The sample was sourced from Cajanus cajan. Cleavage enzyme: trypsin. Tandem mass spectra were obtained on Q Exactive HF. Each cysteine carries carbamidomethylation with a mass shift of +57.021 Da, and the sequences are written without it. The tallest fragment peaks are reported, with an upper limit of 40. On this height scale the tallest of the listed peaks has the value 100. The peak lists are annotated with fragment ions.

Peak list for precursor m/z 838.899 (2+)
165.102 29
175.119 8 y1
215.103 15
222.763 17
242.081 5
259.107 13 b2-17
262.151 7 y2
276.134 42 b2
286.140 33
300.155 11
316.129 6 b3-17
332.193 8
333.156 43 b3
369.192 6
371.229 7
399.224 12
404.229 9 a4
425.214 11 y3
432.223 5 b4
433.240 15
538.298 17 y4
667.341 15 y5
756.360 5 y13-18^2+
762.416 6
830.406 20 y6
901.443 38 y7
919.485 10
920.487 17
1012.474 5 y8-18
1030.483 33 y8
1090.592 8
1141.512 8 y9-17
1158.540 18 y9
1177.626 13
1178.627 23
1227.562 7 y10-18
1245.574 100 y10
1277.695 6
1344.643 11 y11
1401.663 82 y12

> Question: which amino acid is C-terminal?
R, that is, arginine.

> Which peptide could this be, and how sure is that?
FQGVSQEAYELYSR
Estimated confidence: secure
Probable second peptide in the scan: VDALVSGIGTGGTITGAGK, charge 2, m/z 837.46; its peaks: 215.10 is b2 | 286.14 is b3 | 332.19 is y4 | 399.22 is b4 | 433.24 is y5 | 919.49 is y11